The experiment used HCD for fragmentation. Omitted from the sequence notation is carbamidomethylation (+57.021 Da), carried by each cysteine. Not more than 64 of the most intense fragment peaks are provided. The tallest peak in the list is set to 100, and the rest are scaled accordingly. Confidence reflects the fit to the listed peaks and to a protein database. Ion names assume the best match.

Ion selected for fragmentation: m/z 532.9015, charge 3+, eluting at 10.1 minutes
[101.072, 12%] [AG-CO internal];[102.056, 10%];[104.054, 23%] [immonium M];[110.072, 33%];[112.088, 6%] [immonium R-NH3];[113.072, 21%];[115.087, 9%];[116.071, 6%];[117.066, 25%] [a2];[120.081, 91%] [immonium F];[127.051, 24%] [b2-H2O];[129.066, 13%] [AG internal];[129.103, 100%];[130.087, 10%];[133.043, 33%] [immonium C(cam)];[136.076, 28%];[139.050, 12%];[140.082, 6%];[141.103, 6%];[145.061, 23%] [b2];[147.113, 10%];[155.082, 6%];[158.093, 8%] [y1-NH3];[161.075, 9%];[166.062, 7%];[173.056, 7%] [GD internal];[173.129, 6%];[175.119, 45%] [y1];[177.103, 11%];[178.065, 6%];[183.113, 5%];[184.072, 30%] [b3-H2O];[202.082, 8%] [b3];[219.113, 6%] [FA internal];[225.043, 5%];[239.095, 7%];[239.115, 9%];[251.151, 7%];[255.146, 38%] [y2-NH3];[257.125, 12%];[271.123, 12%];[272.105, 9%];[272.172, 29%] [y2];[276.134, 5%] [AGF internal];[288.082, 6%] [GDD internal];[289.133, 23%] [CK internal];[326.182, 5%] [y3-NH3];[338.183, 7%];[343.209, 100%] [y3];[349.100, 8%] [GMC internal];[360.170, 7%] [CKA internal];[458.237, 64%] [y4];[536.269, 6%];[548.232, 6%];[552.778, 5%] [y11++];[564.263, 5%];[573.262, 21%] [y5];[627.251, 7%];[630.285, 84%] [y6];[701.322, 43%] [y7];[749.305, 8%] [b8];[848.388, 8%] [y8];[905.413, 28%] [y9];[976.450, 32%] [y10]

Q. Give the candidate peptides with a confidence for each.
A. GSGMCKAGFAGDDAPR
Confidence in the match: very strong